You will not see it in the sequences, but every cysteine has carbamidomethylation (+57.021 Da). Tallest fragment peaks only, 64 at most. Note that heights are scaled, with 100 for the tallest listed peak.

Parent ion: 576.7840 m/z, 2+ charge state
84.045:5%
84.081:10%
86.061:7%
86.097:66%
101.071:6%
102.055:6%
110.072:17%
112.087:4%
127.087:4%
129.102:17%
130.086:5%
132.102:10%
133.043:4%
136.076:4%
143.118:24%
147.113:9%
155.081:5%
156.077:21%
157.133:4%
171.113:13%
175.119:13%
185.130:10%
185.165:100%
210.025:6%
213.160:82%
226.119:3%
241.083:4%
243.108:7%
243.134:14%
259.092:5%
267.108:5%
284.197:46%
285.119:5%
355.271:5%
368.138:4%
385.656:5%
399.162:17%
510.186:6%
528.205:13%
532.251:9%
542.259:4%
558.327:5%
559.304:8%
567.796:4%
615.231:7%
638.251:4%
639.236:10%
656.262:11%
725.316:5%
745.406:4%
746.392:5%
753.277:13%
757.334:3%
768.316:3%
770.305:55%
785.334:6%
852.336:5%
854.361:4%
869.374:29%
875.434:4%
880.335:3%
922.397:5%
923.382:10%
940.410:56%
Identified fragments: 156.077 = y1, 285.119 = y2, 399.162 = y3, 528.205 = y4, 656.262 = y5, 770.305 = y6, 385.656 = y6^2, 869.374 = y7, 940.410 = y8, 213.160 = b2, 284.197 = b3, 267.108 = y2-H2O, 638.251 = y5-H2O, 639.236 = y5-NH3, 753.277 = y6-NH3, 922.397 = y8-H2O, 923.382 = y8-NH3, 185.165 = a2, 143.118 = internal AV-CO, 157.133 = internal LA-CO, 171.113 = internal AV, 185.130 = internal LA, 243.108 = internal NQ, 84.045 = imm E-H2O, 86.097 = imm L/I, 101.071 = imm Q, 102.055 = imm E, 110.072 = imm H
Rank 1: VLAVNQENEH [99%]
Chemical formula: C48H77N15O18
Monoisotopic mass: 1151.5571 Da
Mass error: -3.2 ppm
Observed mass: 1151.553 Da

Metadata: Organism(s): Homo sapiens. Recorded for this sample: material: lung tissue; clinical group: lung adenocarcinoma tumor; method: nanoLC-MS/MS, Q Exactive Plus, data-dependent, label-free. Fragmentation type: HCD.